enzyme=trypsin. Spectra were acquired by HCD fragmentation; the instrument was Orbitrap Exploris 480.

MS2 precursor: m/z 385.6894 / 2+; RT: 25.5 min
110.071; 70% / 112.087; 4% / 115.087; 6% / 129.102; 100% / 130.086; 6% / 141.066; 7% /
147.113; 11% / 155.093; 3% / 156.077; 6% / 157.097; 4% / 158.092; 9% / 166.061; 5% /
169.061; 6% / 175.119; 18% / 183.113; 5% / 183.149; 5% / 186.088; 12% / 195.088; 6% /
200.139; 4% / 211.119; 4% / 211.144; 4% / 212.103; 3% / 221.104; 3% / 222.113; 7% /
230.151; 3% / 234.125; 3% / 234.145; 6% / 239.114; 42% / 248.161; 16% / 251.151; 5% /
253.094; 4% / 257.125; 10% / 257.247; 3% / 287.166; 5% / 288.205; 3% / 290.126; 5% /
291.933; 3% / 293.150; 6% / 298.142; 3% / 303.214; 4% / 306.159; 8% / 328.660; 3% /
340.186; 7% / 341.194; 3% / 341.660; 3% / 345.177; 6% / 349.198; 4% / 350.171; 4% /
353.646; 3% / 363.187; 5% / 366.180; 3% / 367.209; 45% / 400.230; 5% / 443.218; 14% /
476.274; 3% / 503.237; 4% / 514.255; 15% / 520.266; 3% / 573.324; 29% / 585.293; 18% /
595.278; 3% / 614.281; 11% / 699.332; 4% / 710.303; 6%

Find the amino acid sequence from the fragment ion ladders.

Charge 2+ and m/z 385.6894 put the neutral mass of the precursor at 769.364 Da.

y ladder, starting at 19.018 for water plus a proton, read from the C-terminus:
y1 175.119: +156.101 = R
y2 306.159: +131.040 = M
y3 443.218: +137.059 = H
y4 514.255: +71.037 = A
y5 585.293: +71.038 = A
y6 699.332: +114.039 = N
From the final y ion to the full peptide (MH+): 71.04 = A

b ions in order from the N-terminus, measured from a proton (1.007):
b2 186.088: +185.081 = possibly A + N, or G + Q
b3 257.125: +71.037 = A

Matched peptide: ANAAHMR. Calculated mass: 769.365 Da.

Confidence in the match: high
Peaks accounted for: y1 +R 175.12, y2 +M 306.16, y3 +H 443.22, y4 +A 514.26, y5 +A 585.29, y5^2+ 293.15, y6 +N 699.33, y6^2+ 350.17, b2 +AN 186.09, b3 +A 257.13, y6-NH3^2+ 341.66, b2-NH3 169.06, b3-H2O 239.11, a2 158.09, H immonium 110.07, R-NH3 immonium 112.09